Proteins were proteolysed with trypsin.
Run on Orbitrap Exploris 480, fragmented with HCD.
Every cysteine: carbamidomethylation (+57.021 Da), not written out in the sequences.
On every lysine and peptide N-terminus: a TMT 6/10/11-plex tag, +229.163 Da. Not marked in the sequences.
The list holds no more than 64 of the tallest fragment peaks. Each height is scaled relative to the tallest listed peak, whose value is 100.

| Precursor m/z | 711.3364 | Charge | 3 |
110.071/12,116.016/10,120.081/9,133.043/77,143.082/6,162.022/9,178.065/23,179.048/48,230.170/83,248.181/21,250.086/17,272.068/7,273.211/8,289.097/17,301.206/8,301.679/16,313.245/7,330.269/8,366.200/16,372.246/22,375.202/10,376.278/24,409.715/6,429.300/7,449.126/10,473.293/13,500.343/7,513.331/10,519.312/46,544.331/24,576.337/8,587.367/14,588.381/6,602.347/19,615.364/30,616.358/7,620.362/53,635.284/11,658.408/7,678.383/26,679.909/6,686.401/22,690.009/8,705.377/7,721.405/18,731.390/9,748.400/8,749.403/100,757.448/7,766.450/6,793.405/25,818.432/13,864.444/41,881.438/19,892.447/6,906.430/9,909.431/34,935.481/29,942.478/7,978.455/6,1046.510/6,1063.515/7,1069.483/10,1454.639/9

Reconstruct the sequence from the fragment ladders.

Precursor (3+) at m/z 711.3364: neutral mass 2130.987 Da.

y ladder, read from the C-terminal end, beginning with water plus a proton (19.018):
y1 179.048: +160.030 = C(+57.02)
y2 250.086: +71.038 = A
y4 678.383: +428.297 = tentatively A + K(+229.16), order unknown
y5 793.405: +115.022 = D
y6 864.444: +71.039 = A
y7 935.481: +71.037 = A
Last y ion to MH+: 1196.51 = an unread stretch

The b ladder begins at 1.007 (a proton) and is read from the N-terminus:
b1 301.206: +300.199 = A with the terminal +229.16
b2 372.246: +71.040 = A
b3 519.312: +147.066 = F
b4 620.362: +101.050 = T
b5 749.403: +129.041 = E
b6 909.431: +160.028 = C(+57.02)
b ion 1454.639: +545.208 = an unread stretch

The complement of y 935.481 lies 288.09 from b 909.431: tentatively C(+57.02) + Q, order unknown

These steps get as far as AAFTEC[288.09 Da]AAD[428.297 Da]AC, leaving the gaps open.

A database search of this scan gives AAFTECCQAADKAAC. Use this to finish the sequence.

Gap 288.09 -> C[+57.0215]Q (288.089)
Gap 428.297 -> K[+229.1629]A (428.295)
Peptide mass: 2130.990 Da (calculated).

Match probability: 99%
Ion assignments:
mz,ion
749.403,b5
230.170,whole tag
133.043,imm C(cam)
620.362,b4
179.048,y1
519.312,b3
864.444,y6
909.431,b6
615.364,int. AADK
935.481,y7
678.383,y4
793.405,y5
544.331,int. ADK
372.246,b2
881.438,a6
602.347,b4-H2O
721.405,a5
250.086,y2
289.097,int. CQ
473.293,int. DK
449.126,int. CCQ
1069.483,b7
906.430,b12 2+
1454.639,b11
731.390,b5-H2O
120.081,imm F
273.211,a1
301.206,b1
429.300,int. KA
1046.510,y8-NH3
143.082,int. AA